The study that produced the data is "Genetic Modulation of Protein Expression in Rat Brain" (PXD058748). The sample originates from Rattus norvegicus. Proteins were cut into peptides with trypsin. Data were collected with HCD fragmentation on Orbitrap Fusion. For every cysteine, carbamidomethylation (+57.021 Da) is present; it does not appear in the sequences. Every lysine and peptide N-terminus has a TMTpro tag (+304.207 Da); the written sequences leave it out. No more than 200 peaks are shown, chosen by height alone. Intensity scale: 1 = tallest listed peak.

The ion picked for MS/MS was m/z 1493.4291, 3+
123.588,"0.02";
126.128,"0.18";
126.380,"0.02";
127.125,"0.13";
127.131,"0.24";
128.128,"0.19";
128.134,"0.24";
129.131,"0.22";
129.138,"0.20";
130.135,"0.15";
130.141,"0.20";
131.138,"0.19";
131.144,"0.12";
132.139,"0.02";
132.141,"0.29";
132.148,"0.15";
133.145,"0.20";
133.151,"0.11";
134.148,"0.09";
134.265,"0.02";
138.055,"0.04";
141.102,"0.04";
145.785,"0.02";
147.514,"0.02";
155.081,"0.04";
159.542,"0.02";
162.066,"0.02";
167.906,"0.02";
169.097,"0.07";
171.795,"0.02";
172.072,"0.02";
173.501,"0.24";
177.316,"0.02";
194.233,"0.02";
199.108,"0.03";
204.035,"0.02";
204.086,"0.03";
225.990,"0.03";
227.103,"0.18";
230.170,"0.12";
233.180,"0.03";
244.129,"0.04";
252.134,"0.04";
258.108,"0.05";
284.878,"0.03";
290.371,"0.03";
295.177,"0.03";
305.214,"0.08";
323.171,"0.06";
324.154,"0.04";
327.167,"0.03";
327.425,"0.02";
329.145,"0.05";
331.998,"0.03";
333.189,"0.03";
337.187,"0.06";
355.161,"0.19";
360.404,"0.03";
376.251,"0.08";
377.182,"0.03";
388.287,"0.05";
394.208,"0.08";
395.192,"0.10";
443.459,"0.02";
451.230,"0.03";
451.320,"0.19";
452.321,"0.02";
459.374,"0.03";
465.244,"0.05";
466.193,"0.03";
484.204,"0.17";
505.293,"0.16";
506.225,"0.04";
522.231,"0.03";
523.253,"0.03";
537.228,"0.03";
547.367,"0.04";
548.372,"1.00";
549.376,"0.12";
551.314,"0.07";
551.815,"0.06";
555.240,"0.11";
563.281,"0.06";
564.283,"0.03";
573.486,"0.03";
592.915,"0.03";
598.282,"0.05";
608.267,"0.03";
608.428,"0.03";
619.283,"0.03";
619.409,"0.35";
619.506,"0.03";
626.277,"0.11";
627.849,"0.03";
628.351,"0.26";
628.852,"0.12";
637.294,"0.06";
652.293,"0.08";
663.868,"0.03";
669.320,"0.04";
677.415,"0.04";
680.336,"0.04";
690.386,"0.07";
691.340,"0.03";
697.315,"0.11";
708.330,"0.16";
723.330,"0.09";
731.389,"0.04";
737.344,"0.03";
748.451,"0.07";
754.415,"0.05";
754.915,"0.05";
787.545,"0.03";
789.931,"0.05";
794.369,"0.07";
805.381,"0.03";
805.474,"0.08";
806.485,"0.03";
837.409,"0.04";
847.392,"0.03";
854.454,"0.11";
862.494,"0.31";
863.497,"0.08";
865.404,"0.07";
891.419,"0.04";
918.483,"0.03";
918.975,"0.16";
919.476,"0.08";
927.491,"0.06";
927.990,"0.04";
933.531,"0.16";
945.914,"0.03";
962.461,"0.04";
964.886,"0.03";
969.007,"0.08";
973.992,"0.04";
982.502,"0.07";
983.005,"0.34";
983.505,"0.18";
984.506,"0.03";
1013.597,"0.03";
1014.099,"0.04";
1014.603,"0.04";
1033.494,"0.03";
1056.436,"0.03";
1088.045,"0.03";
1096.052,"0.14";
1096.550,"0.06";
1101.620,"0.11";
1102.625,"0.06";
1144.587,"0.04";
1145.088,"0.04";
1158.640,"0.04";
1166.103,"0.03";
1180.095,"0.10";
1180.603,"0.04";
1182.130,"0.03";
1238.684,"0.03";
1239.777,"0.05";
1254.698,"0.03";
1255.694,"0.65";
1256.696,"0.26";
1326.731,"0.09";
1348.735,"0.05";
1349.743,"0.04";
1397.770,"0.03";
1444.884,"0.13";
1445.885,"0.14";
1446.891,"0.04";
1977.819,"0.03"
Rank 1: AEPEKSEGAAEEQPEPAPAPEQEAAAPGPAAGGEAPK [firm, 99%]
Mods: only the fixed ones
Molecular formula: C175[13C]21H308N44[15N]6O68
Monoisotopic mass: 4477.2707 Da
Matched intensity: 74%
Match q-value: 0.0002
Species: Rattus norvegicus
Residues the ladder does not order: P3-E4, K5-E7, G8-A9, P14-E15, P18-A24, P29-A30
Peak assignments: 126.128 [reporter], 127.125 [reporter], 127.131 [reporter], 128.128 [reporter], 128.134 [reporter], 129.131 [reporter], 129.138 [reporter], 130.135 [reporter], 130.141 [reporter], 131.138 [reporter], 131.144 [reporter], 132.139 [reporter], 132.141 [reporter], 132.148 [reporter], 133.145 [reporter], 133.151 [reporter], 134.148 [reporter], 141.102 [int(PA-28)], 155.081 [int(PG)], 169.097 [int(PA)], 199.108 [int(EP-28)], 227.103 [int(EP)], 252.134 [int(PGP)], 258.108 [int(EQ)], 305.214 [intact tag], 323.171 [int(APGP)], 324.154 [int(PEP)], 329.145 [int(QEA)], 337.187 [int(PAPA)], 355.161 [int(EQP)], 376.251 [b1], 394.208 [int(PGPAA)], 395.192 [int(PEPA)], 451.230 [int(PGPAAG)], 451.320 [y1], 452.321 [y1 iso1], 484.204 [int(EEQP)], 505.293 [b2], 523.253 [int(PAPEQ)], 548.372 [y2], 549.376 [y2 iso1], 551.314 [y9^2+], 551.815 [y9^2+ iso1], 555.240 [int(PEQEA)], 563.281 [int(PEPAPA)], 564.283 [int(PEPAPA) iso1], 619.409 [y3], 626.277 [int(PEQEAA)], 628.351 [y11^2+], 628.852 [y11^2+ iso1], 652.293 [int(PAPEQE)], 663.868 [y12^2+], 690.386 [b7^2+], 731.389 [b4], 748.451 [y4], 754.415 [b9^2+], 754.915 [b9^2+ iso1], 789.931 [b10^2+], 805.474 [y5], 854.454 [b11^2+], 862.494 [y6], 863.497 [y6 iso1], 918.975 [b12^2+], 919.476 [b12^2+ iso1], 933.531 [y7], 973.992 [b13-18^2+], 983.005 [b13^2+], 983.505 [b13^2+ iso1], 1096.052 [b15^2+], 1096.550 [b15^2+ iso1], 1101.620 [y9], 1102.625 [y9 iso1], 1144.587 [b16^2+], 1145.088 [b16^2+ iso1], 1158.640 [y10], 1180.095 [b17^2+], 1180.603 [b17^2+ iso1], 1255.694 [y11], 1256.696 [y11 iso1], 1326.731 [y12], 1397.770 [y13]